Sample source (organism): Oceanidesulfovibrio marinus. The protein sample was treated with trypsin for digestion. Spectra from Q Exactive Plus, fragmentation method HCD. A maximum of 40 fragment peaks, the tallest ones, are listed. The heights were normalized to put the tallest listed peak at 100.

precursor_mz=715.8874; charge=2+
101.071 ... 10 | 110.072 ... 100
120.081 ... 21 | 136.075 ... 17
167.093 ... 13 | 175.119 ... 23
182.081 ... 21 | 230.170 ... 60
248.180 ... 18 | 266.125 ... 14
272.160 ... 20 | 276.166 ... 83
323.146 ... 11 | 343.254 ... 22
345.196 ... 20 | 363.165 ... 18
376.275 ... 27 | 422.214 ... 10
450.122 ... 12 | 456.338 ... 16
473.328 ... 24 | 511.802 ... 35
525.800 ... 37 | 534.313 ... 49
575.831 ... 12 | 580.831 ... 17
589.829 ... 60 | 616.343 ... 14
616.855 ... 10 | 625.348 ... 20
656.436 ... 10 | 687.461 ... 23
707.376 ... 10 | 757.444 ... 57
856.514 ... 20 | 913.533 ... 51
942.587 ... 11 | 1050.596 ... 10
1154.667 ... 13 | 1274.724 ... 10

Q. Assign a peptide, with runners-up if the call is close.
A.
1) [TMT6plex]-IIWDVGHQAY (confidence 99%)

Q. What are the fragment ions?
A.
101.071  Imm-Q
110.072  Imm-H
136.075  Imm-Y
182.081  y1
230.170  whole tag
266.125  int. HQ
323.146  int. GHQ
343.254  b1
363.165  y3-H2O
422.214  int. VGHQ
456.338  b2
525.800  b7++
589.829  b8++
616.343  b9-H2O++
625.348  b9++
707.376  precursor-NH3++
757.444  b4
856.514  b5
913.533  b6
1050.596  b7